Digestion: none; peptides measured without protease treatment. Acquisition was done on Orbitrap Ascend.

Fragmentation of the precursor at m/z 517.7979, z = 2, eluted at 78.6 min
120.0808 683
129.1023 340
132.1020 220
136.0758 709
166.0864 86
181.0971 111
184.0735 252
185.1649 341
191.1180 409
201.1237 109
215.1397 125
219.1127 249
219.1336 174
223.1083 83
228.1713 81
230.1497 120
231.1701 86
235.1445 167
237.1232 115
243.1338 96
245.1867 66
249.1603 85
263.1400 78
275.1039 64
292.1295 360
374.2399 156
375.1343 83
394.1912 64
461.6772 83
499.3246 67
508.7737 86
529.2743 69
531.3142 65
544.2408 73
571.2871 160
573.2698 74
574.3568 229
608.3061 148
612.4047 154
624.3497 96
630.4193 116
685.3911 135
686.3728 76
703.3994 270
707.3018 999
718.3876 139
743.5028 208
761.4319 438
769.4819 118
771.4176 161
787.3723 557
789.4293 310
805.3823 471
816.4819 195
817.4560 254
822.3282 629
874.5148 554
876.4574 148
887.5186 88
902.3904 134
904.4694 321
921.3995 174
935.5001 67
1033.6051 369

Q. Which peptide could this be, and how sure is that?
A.
#1 FAIETVKNL - 0.99

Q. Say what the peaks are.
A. y1 at 132.1020 | y3 at 374.2399 | y5 at 574.3568 | y6 at 703.3994 | y7 at 816.4819 | y8 at 887.5186 | b2 at 219.1127 | y6-H2O at 685.3911 | y6-NH3 at 686.3728 | a2 at 191.1180 | immonium F at 120.0808

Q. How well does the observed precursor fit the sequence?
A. The theoretical value, m/z 517.7977, yields a relative error of +0.4 ppm.

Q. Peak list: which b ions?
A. b2.

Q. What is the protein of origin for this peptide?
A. Poly(A) RNA polymerase, mitochondrial (MTPAP, Q9NVV4), residues 549 to 557.